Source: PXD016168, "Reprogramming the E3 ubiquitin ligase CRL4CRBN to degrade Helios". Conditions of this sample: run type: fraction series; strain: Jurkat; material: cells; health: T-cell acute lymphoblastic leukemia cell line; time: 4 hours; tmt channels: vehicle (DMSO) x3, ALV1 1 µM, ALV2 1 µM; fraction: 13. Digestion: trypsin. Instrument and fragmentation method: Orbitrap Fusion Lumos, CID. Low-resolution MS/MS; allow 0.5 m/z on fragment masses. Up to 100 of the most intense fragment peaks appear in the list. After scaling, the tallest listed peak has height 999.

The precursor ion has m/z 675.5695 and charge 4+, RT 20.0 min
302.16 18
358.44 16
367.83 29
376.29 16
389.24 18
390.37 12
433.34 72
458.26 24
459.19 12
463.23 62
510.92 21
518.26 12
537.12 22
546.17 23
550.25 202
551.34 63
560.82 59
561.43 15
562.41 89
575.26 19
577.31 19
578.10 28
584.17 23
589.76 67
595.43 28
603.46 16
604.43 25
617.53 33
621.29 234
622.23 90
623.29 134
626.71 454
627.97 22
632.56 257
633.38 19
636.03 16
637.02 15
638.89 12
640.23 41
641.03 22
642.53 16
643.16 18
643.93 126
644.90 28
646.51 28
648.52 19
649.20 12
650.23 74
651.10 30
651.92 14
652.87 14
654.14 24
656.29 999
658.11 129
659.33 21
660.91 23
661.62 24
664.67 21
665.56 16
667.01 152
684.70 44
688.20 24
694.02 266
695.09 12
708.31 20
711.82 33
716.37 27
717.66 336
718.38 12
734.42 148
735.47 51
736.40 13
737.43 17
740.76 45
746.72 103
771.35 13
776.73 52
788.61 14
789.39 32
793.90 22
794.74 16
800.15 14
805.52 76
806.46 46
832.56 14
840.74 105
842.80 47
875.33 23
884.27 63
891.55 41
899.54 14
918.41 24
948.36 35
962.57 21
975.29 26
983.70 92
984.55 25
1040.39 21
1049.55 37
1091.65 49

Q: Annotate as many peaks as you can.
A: 463.23 -> y3 +C(cam)QR; 550.25 -> y4 +S; 621.29 -> y5 +A; 734.42 -> y6 +L; 1091.65 -> y10; 840.74 -> b13²⁺; 983.70 -> b16²⁺ +SQA; 656.29 -> b16³⁺; 694.02 -> b17³⁺ +L; 717.66 -> b18³⁺ +A; 746.72 -> b19³⁺ +S; 716.37 -> y6-H2O; 623.29 -> y12-H2O²⁺; 632.56 -> y12²⁺ or b15³⁺; 551.34 -> y4 M+1; 622.23 -> y5 M+1; 735.47 -> y6 M+1

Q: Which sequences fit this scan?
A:
* (tmt)-NGQIHYDHQNDGASQALASC(cam)QR (99%)

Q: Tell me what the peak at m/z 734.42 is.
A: The peak at m/z 734.42 comes from y6, that is, the last 6 residues (LASCQR), charge 1+.

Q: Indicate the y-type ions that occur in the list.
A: y3, y4, y5, y6 and y10.